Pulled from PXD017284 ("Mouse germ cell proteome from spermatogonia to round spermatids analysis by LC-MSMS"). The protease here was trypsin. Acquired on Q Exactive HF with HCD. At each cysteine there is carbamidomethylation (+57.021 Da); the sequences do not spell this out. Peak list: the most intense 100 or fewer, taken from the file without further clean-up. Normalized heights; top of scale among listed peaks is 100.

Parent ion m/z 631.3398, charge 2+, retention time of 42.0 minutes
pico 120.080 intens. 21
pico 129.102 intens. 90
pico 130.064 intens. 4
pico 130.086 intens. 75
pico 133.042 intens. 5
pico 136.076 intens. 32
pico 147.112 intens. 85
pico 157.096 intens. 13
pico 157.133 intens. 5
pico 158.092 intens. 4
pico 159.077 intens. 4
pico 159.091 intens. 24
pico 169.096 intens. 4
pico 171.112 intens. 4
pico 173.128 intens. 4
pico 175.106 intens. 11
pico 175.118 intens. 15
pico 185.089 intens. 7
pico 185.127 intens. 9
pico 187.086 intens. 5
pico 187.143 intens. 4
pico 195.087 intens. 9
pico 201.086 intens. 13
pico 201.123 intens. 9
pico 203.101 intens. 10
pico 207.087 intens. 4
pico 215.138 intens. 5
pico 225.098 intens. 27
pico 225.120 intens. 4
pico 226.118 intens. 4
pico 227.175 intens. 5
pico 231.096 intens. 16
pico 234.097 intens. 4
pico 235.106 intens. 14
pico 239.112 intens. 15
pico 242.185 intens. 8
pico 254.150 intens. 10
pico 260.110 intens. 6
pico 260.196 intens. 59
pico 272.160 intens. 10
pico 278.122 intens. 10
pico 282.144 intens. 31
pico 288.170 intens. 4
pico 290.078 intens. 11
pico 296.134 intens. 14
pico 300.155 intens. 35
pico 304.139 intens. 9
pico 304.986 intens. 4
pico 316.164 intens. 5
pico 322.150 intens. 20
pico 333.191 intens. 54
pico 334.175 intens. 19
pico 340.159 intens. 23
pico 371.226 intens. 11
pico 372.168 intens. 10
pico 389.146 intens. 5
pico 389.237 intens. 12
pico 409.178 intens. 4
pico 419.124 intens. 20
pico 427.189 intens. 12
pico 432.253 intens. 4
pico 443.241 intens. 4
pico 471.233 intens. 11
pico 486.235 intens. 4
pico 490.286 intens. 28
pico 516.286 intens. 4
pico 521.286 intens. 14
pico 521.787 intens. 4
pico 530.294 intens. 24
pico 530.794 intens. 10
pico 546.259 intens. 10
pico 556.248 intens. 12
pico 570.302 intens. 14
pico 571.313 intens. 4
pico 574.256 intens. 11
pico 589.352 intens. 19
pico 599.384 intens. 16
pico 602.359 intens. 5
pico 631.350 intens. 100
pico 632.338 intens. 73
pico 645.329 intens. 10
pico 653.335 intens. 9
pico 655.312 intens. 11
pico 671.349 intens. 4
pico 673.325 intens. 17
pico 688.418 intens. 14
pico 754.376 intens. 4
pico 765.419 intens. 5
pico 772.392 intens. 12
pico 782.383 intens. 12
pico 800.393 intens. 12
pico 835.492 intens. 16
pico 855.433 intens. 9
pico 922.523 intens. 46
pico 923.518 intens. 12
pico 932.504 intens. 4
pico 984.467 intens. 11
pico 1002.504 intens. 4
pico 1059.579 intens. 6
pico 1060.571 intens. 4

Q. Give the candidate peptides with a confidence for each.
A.
1. TTHSFVVTELK, probability 99%

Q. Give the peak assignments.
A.
120.080 imm. F
129.102 y1-H2O
130.086 y1-NH3
147.112 y1
173.128 int(VT-CO)
175.106 a2
185.089 b2-H2O
201.123 int(VT)
203.101 b2
207.087 int(HS-H2O)
225.098 int(HS)
231.096 int(TE)
235.106 int(SF)
239.112 int(TH)
242.185 y2-H2O
260.196 y2
316.164 int(SFV-H2O)
322.150 b3-H2O
334.175 int(SFV)
340.159 b3
371.226 y3-H2O
389.237 y3
409.178 b4-H2O
427.189 b4
471.233 int(HSFV)
490.286 y4
521.286 y9-H2O++
521.787 y9-H2O++ isotope
530.294 y9++
530.794 y9++ isotope
556.248 b5-H2O
574.256 b5
589.352 y5
645.329 a6
655.312 b6-H2O
673.325 b6
688.418 y6
754.376 b7-H2O
772.392 b7
835.492 y7
855.433 b8-H2O
922.523 y8
923.518 y8 isotope
984.467 b9-H2O
1059.579 y9

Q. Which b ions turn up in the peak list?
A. b2, b3, b4, b5, b6 and b7.

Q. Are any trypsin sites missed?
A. No missed cleavages.

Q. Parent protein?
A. Synaptonemal complex protein 1 (Sycp1, Q62209), residues 368 to 378.